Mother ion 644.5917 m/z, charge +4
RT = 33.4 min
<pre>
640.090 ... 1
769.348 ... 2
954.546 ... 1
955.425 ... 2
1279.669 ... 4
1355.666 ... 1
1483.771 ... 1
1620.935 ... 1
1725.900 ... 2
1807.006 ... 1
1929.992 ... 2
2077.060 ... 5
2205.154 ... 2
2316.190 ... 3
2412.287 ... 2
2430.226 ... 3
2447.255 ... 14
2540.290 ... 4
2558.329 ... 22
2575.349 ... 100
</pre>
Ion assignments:
prec-H2O^4+	640.090
y(6)	769.348
y(7)	955.425
y(11)	1355.666
y(12)	1483.771
b(15)	1620.935
y(15)	1725.900
b(16)	1807.006
y(17)	1929.992
y(18)	2077.060
y(19)	2205.154
y(20)-NH3	2316.190
y(21)-NH3	2430.226
y(21)	2447.255
prec	2575.349
Proposed peptide: KNQKFGFGGKKKGSKWNTRESY
Posterior probability: 0.90
Other contenders: none
Modified residues: none; Elemental formula: C116H179N35O32; Monoisotopic mass: 2574.3455 Da; Precursor mass error: -3.0 ppm; Intensity explained: 81%; From protein: Probable rRNA-processing protein EBP2 (EBNA1BP2, Q99848); Protein's organism: Homo sapiens

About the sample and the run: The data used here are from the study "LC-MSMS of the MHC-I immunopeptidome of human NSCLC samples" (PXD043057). The sample originates from Homo sapiens. Recorded for this sample: material: lung tumor tissue; clinical group: non-small cell lung carcinoma; extract: MHC class I immunoprecipitation (W6/32), eluted peptides. There was no protease digestion in this experiment. The mass spectrometer used for acquisition was orbitrap.